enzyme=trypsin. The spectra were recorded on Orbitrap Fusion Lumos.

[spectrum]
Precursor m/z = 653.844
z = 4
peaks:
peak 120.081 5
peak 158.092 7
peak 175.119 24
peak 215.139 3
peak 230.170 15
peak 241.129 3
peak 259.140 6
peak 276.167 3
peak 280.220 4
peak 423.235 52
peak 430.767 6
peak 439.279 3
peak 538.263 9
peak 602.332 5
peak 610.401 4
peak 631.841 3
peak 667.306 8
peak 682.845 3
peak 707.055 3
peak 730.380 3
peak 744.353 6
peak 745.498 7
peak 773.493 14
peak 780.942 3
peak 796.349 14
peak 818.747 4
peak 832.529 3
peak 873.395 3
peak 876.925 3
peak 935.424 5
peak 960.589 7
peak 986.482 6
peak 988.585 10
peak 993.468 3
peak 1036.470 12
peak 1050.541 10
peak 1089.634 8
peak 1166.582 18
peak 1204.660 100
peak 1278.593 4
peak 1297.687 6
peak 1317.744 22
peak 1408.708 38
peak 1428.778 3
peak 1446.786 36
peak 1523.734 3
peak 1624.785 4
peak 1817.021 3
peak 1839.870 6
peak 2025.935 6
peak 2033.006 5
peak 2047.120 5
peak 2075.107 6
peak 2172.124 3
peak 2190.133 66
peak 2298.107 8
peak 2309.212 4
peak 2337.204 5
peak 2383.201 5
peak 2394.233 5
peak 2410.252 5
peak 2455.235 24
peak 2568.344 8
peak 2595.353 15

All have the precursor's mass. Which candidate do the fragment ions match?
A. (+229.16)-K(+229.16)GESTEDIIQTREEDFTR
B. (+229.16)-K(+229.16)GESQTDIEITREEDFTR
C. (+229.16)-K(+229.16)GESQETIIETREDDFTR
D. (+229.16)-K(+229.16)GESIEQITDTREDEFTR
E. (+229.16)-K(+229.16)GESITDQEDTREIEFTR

Candidate B: (+229.16)-K(+229.16)GESQTDIEITREEDFTR.

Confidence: very strong
Assignments:
  1204.660 b7+
  2190.133 b15+
  423.235 y3+
  1408.708 y11+
  1446.786 b9+
  175.119 y1+
  1317.744 b8+
  1166.582 y9+
  230.170 whole tag
  773.493 b3+
  796.349 y6+
  1036.470 y8-NH3+
  988.585 b5+
  538.263 y4+
  667.306 y5+
  1089.634 b6+
  745.498 a3+
  960.589 a5+
  158.092 y1-NH3+
  430.767 b4++
  2025.935 y17+
  1839.870 y15+
  259.140 y2-NH3+
  2075.107 b14+
  2337.204 b16+
  935.424 y7-NH3+
  2047.120 a14+
  120.081 imm F
  1278.593 y10-NH3+
  1624.785 y13+
  2309.212 a16+
  2172.124 b15-H2O+
  215.139 internal IT
  276.167 y2+
  1817.021 b12+
  876.925 y14++
  1523.734 y12+
  1428.778 b9-H2O+